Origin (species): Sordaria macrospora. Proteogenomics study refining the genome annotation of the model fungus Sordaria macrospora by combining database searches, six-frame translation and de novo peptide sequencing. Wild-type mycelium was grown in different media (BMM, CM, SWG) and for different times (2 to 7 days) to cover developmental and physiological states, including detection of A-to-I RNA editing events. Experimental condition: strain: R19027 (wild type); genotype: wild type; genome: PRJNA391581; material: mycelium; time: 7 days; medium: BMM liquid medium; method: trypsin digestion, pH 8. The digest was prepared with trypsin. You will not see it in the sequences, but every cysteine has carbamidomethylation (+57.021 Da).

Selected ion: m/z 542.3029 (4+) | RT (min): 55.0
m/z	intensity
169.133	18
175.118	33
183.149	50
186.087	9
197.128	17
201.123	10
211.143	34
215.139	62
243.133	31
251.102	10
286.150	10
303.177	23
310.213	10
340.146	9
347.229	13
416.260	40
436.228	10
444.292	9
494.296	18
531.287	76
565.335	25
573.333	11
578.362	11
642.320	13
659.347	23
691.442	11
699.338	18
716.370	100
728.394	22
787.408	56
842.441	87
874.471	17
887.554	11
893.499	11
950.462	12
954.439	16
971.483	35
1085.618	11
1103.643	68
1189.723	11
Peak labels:
716.37 y_6
531.29 y_4
1103.64 b_11
215.14 int. EL-CO
787.41 y_7
183.15 a_2
416.26 y_3
211.14 b_2
175.12 y_1
243.13 int. EL
659.35 y_5
303.18 y_2
169.13 int. PV-CO
699.34 y_6-NH3
494.30 int. PIPVS
197.13 int. PV
642.32 y_5-NH3
950.46 y_8
578.36 b_6
691.44 b_7
1085.62 b_11-H2O
887.55 b_9
286.15 y_2-NH3
310.21 int. IPV
444.29 b_9++
186.09 int. GQ
Match: LPAAKPIPVSELYAGQDIQR (prob. 0.99)
PTMs: none
Elemental formula: C98H160N26O29
Calculated monoisotopic mass: 2165.1845 Da
Precursor mass error: -0.9 ppm
Cleavages seen: 13 of 19
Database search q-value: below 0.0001
Protein match: BRO domain-containing protein 1 (SMACR_01835, A0A8S9A5V3)
Species: Sordaria macrospora
Residues the ladder does not order: L1-P2, A3-P6, P8-V9, S10-E11